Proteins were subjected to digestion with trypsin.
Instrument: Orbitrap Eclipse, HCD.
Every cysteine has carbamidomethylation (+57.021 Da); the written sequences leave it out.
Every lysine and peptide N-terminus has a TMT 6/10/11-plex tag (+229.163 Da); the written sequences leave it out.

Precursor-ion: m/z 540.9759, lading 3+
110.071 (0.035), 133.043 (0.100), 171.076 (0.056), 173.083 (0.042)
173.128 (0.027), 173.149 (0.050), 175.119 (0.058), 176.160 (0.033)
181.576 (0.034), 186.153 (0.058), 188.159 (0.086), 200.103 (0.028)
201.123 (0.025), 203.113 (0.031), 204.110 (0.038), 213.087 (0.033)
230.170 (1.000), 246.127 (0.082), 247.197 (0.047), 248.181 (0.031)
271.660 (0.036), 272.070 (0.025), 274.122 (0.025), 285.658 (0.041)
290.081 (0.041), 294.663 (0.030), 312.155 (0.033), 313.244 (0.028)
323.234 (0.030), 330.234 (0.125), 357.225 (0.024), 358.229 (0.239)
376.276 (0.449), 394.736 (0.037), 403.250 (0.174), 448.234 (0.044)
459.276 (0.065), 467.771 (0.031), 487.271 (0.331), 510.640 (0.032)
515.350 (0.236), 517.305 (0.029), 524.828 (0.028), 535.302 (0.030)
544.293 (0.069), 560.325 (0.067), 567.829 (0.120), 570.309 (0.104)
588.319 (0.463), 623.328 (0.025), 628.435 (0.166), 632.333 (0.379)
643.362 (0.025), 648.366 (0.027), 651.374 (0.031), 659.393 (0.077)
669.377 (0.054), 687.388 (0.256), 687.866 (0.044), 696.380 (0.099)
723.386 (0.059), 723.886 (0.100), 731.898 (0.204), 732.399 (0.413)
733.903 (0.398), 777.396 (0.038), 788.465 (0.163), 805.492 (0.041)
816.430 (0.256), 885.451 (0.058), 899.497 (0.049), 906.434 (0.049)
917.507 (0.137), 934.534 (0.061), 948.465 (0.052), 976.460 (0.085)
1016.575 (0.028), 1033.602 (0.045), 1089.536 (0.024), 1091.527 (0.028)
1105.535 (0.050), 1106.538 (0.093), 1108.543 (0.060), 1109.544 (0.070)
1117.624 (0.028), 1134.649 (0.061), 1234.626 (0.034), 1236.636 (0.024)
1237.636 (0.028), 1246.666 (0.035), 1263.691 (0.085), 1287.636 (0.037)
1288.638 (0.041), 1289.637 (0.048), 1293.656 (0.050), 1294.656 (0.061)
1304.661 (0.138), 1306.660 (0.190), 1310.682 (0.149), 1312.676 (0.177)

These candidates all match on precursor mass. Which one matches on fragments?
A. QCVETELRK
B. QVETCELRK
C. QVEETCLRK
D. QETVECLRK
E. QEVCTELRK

Answer D: QETVECLRK. Count the b and y ions that match: 7 for A, 10 for B, 10 for C, 19 for D and 10 for E.

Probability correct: 99%
What each peak is: 133.043 immonium C(cam), 173.128 int. TV-CO, 201.123 int. TV, 230.170 tag ion, 246.127 int. CL-CO, 272.070 int. EC-H2O, 274.122 int. CL, 290.081 int. EC, 323.234 y3 2+, 330.234 a1, 358.229 b1, 376.276 y1, 394.736 y4-NH3 2+, 403.250 y4 2+, 459.276 a2, 467.771 y5 2+, 487.271 b2, 515.350 y2-NH3, 517.305 y6 2+, 535.302 precursor-NH3 3+, 560.325 a3, 567.829 y7 2+, 570.309 b3-H2O, 588.319 b3, 623.328 b8 2+, 628.435 y3-NH3, 659.393 a4, 669.377 b4-H2O, 687.388 b4, 788.465 y4-NH3, 805.492 y4, 816.430 b5, 917.507 y5-NH3, 934.534 y5, 948.465 a6, 976.460 b6, 1016.575 y6-NH3, 1033.602 y6, 1089.536 b7, 1117.624 y7-NH3, 1134.649 y7, 1246.666 y8-NH3, 1263.691 y8